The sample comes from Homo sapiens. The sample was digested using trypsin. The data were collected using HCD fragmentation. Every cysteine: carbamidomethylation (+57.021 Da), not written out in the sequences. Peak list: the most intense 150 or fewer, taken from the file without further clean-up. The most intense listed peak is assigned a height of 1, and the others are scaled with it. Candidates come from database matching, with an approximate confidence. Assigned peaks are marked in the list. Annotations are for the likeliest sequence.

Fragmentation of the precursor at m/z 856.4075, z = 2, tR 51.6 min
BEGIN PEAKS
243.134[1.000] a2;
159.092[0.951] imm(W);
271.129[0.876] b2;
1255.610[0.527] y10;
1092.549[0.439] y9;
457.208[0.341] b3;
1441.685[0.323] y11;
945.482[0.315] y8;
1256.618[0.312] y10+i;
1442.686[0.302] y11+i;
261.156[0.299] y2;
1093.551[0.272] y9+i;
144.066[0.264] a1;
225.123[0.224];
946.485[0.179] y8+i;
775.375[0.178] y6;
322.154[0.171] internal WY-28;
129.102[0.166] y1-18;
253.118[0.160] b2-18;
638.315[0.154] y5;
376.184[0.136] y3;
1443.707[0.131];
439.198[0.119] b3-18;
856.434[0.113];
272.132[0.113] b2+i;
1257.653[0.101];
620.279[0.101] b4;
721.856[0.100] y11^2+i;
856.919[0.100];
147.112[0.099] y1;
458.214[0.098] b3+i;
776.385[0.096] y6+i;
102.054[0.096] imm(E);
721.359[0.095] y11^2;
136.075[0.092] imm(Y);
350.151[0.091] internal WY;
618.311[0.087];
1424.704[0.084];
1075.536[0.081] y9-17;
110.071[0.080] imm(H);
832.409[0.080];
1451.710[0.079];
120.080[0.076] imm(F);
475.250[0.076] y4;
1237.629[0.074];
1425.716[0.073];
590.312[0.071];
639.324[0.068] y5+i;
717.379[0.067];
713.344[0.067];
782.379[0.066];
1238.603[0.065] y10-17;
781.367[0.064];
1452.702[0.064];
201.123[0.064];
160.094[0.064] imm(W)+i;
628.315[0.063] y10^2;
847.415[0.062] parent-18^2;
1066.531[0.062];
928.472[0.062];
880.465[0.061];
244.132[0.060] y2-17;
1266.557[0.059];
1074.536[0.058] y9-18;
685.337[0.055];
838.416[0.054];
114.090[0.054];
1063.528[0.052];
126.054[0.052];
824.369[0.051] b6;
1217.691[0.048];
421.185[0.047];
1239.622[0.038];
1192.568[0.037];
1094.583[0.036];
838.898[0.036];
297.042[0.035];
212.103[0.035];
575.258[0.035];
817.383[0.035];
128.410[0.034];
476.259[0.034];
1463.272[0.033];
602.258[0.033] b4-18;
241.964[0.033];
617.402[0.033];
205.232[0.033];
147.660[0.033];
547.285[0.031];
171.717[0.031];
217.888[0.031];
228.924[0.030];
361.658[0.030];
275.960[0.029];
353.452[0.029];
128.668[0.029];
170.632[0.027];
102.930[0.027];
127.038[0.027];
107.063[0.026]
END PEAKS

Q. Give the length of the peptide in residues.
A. It has 13 residues.

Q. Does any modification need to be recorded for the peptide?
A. The answer is yes: acetylation on the N-terminus.

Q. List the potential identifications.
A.
1) (+42.01)-EVWYFGLHYVDNK (99%)

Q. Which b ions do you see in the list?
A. b2, b3, b4 and b6.